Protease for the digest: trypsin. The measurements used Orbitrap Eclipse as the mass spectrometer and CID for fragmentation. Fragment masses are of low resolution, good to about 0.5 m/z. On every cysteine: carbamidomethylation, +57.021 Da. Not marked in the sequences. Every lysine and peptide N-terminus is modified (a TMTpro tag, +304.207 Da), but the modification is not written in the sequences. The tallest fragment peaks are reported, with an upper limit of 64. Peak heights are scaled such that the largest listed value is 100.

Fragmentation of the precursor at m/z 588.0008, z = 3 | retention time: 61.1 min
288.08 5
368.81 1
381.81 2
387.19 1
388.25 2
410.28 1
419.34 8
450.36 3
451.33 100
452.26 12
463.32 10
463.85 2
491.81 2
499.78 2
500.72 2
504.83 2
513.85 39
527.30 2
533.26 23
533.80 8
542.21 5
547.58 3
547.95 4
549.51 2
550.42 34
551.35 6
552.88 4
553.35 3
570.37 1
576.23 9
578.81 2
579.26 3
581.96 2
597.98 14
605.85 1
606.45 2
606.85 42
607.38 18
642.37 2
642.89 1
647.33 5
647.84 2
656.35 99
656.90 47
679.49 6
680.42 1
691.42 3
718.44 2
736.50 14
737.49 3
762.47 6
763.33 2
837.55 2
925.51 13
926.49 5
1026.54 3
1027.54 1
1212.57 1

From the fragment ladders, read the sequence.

Precursor m/z 588.0008 at 3+ works out to 1760.981 Da neutral mass.

y ions: C-terminus first, starting mass water plus a proton (19.018):
y1 451.33: +432.31 = K(+304.21)
y2 550.42: +99.09 = V
y3 679.49: +129.07 = E
y4 736.50: +57.01 = G
y5 837.55: +101.05 = T
The gap from the last y ion to the whole peptide (MH+) is 924.44, which corresponds to a gap that this step does not resolve

b ladder (N-terminus first), start = proton (1.007):
b? 576.23: +575.22 = a gap (could be D + R, after taking off the terminal +304.21, in either order)
b? 691.42: +115.19 = D
b? 762.47: +71.05 = A
b? 925.51: +163.04 = Y
b? 1026.54: +101.03 = T

Putting the steps together: <gap 575.22>DAYTGEVK. This is not a full sequence.

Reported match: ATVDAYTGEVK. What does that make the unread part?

[TMTpro]-ATV accounts for the 575.22 gap (calc. 575.360).
The whole peptide comes to 1760.981 Da, against 1760.981 measured.

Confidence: near certain
Peak annotations: 419.34 is y5 2+, 451.33 is y1, 452.26 is y1 isotope, 463.32 is b6 2+, 504.83 is b7-H2O 2+, 513.85 is b7 2+, 533.26 is b8-H2O 2+, 550.42 is y2, 551.35 is y2 isotope, 576.23 is b3, 597.98 is b9-H2O 2+, 606.85 is b9 2+, 647.33 is b10-H2O 2+, 656.35 is b10 2+, 679.49 is y3, 680.42 is y3 isotope, 691.42 is b4, 736.50 is y4, 737.49 is y4 isotope, 762.47 is b5, 763.33 is b5 isotope, 837.55 is y5, 925.51 is b6, 926.49 is b6 isotope, 1026.54 is b7, 1027.54 is b7 isotope